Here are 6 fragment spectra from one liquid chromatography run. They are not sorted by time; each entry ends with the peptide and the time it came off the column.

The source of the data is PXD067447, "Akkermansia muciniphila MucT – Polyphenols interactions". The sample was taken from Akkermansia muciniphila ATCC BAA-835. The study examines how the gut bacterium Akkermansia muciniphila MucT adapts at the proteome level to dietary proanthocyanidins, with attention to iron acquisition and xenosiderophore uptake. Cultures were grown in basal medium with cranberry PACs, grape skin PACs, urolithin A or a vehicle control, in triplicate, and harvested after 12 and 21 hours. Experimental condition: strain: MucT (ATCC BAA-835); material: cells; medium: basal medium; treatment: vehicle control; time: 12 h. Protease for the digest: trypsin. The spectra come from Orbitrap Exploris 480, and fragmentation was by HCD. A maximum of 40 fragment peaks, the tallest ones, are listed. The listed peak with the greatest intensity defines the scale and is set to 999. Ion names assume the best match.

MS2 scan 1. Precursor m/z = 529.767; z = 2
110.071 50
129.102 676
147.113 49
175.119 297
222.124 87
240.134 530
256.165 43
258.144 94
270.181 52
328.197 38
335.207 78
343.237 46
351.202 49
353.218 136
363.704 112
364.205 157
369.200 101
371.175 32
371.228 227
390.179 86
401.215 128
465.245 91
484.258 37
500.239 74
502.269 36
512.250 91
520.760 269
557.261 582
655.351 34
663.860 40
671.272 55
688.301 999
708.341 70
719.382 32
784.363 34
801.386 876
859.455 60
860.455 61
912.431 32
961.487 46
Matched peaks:
110.071	Imm-H
175.119	y1+
240.134	b2-H2O+
258.144	b2+
343.237	a3+
353.218	b3-H2O+
369.200	y3+
371.228	b3+
465.245	y8++
484.258	b4-H2O+
500.239	y4+
502.269	b4+
520.760	precursor-H2O++
557.261	y5+
671.272	y6-NH3+
688.301	y6+
784.363	y7-NH3+
801.386	y7+
Peptide: EKIMGMGHR 99%
RT: 9.3 min

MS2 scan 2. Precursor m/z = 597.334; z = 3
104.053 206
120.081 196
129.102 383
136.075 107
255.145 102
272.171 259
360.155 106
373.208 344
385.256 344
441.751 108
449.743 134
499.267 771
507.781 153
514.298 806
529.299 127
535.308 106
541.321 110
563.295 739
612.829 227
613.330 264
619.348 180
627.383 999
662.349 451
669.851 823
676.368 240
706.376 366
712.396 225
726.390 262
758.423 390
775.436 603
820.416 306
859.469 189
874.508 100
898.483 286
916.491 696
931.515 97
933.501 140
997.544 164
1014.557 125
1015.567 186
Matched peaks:
104.053	Imm-M
129.102	a2+
136.075	Imm-Y
255.145	y2-NH3+
272.171	y2+
385.256	y3+
449.743	y8-H2O++
507.781	b10-H2O++
514.298	y4+
627.383	y5+
662.349	b6+
758.423	y6+
775.436	b7+
859.469	y7+
874.508	b8+
898.483	y8-H2O+
916.491	y8+
931.515	b9+
997.544	y9-H2O+
1014.557	b10-H2O+
1015.567	y9+
Peptide: GVKVDYLVGTMIEIPR 99%
Further peaks fit a co-eluting peptide: RRLDIPMDQVNLLNPDFLSK (4+, m/z 596.82): b4+ 541.321, y6+ 706.376, y7+ 820.416, y8+ 933.501
RT: 38.1 min

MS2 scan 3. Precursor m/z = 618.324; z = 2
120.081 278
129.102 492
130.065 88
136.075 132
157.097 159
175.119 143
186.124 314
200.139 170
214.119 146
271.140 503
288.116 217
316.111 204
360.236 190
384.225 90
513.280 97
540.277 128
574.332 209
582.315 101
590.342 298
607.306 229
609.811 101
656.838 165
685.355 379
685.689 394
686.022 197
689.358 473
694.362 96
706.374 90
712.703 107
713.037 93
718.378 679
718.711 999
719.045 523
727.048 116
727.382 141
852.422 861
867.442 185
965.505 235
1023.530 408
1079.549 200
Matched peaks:
129.102	a2+
136.075	Imm-Y
157.097	b2+
175.119	y1+
271.140	b3+
360.236	y3+
384.225	b4+
540.277	y9++
574.332	y5+
609.811	precursor-NH3++
689.358	y6+
852.422	y7+
965.505	y8+
1079.549	y9+
Peptide: GVNLYDVDGKR 99%
RT: 18.7 min

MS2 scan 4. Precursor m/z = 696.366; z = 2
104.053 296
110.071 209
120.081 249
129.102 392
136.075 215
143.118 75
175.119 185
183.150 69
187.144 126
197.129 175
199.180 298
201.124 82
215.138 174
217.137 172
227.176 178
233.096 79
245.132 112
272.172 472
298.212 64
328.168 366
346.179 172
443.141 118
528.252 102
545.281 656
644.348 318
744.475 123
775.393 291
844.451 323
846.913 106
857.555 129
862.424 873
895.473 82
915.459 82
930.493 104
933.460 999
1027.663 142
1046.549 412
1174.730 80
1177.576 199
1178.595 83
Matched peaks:
104.053	Imm-M
175.119	y1+
187.144	a2+
197.129	b2-H2O+
215.138	b2+
217.137	int(ML-CO)
233.096	int(TM)
245.132	int(ML)
328.168	b3-H2O+
346.179	b3+
528.252	y4-NH3+
545.281	y4+
644.348	y5+
775.393	y6+
862.424	y7+
915.459	y8-H2O+
933.460	y8+
1046.549	y9+
1177.576	y10+
Peptide: LTMLASMVPSWR 99%
RT: 41.4 min

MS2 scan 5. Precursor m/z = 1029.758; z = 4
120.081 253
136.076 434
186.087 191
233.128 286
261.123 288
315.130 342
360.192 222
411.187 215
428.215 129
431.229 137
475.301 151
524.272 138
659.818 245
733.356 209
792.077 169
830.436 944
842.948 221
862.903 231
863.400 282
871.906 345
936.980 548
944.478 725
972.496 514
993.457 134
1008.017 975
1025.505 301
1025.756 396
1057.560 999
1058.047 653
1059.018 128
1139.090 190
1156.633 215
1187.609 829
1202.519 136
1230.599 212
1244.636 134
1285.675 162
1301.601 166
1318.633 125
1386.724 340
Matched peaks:
120.081	Imm-F
136.076	Imm-Y
186.087	b2+
233.128	int(PY-CO)
261.123	int(PY)
315.130	b3+
360.192	int(PYV)
411.187	b4-NH3+
428.215	b4+
431.229	int(PYVA)
475.301	y4+
524.272	b5-NH3+
659.818	b11++
733.356	b12++
792.077	y22+++
830.436	y7+
842.948	y15++
862.903	b14-H2O++
863.400	b14-NH3++
871.906	b14++
936.980	y17++
944.478	y8+
972.496	y18++
993.457	b16-NH3++
1008.017	y19++
1025.505	precursor-NH3++++
1025.756	precursor-NH3++++ isotope
1057.560	y9+
1139.090	y21++
1156.633	y10+
1187.609	y22++
1244.636	y23++
1285.675	y11+
1301.601	b11-NH3+
1318.633	b11+
1386.724	y12+
Peptide: QGELLEEYREAFYNPYVAAGMGQITEVINPEETRAK 99%
RT: 49.7 min

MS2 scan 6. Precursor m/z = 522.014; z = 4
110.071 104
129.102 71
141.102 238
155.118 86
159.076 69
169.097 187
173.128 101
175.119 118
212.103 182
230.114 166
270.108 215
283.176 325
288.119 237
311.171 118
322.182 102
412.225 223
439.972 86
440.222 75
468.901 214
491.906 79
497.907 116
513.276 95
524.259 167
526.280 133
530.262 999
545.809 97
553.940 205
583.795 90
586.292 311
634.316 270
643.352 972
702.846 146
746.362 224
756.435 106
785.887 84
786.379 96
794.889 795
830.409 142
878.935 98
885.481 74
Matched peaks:
110.071	Imm-H
141.102	int(PA-CO)
159.076	int(GT)
169.097	int(PA)
175.119	y1+
212.103	b3-H2O+
230.114	b3+
311.171	b4-H2O+
322.182	y5-NH3++
412.225	y6++
468.901	y11+++
497.907	y12+++
526.280	y8++
530.262	y13+++
553.940	y14+++
583.795	y9++
586.292	y15+++
634.316	y10++
643.352	y5-NH3+
702.846	y11++
746.362	y12++
785.887	y13-H2O++
786.379	y13-NH3++
794.889	y13++
830.409	y14++
878.935	y15++
Peptide: AGTVPAPSHTDIDYSRLER 99%
RT: 21.0 min